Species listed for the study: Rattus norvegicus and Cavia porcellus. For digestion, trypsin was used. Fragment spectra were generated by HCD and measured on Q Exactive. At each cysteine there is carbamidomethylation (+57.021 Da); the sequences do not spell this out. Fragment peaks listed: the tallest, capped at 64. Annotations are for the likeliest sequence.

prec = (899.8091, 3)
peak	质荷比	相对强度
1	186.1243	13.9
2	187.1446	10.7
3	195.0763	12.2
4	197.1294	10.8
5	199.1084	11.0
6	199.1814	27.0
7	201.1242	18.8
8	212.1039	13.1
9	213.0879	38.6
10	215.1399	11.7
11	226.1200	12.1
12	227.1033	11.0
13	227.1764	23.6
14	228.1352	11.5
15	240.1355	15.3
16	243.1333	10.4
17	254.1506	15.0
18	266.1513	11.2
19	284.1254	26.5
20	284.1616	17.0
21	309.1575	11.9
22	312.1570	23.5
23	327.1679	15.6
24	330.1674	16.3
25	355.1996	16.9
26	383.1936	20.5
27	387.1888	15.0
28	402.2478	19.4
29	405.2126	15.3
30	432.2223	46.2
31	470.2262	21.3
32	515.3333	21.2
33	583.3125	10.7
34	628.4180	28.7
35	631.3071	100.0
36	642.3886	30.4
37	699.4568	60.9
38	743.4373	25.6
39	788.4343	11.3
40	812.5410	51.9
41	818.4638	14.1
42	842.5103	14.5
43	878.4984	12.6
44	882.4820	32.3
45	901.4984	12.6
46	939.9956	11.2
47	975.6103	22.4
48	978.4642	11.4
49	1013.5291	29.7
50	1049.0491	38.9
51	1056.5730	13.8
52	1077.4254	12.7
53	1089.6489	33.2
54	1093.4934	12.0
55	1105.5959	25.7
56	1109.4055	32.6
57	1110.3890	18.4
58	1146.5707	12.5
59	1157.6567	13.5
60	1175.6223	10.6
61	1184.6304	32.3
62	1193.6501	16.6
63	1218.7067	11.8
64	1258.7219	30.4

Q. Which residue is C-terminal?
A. R, that is, arginine.

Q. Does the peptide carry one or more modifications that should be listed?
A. The answer is yes: acetylation on the N-terminus.

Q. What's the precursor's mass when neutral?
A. The m/z less the proton mass (1.00728), all multiplied by 3, is 2696.405 Da.

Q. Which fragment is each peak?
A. 432.2223 -> y(3), 1049.0491 -> y(17)^2+, 213.0879 -> b(2)-H2O, 882.4820 -> y(14)^2+, 1184.6304 -> y(20)^2+, 1258.7219 -> y(10), 1013.5291 -> y(16)^2+, 1105.5959 -> y(18)^2+, 312.1570 -> b(3)-H2O, 470.2262 -> b(5)-H2O, 330.1674 -> b(3), 387.1888 -> b(4), 788.4343 -> y(6), 939.9956 -> y(15)^2+, 583.3125 -> b(6)-H2O, 1175.6223 -> y(20)-H2O^2+

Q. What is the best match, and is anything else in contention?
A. (+42.01)-TSVGTLAFDEYGRPFLIIKDQER (0.99)

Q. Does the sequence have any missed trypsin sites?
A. Missed after K19; count 1.

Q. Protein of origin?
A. T-complex protein 1 subunit epsilon (CCT5, H0UXK6, Cavia porcellus), residues 2 to 24.

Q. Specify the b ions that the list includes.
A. b3 and b4.

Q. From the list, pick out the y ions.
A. y3, y6, y10, y14, y15, y16, y17, y18 and y20.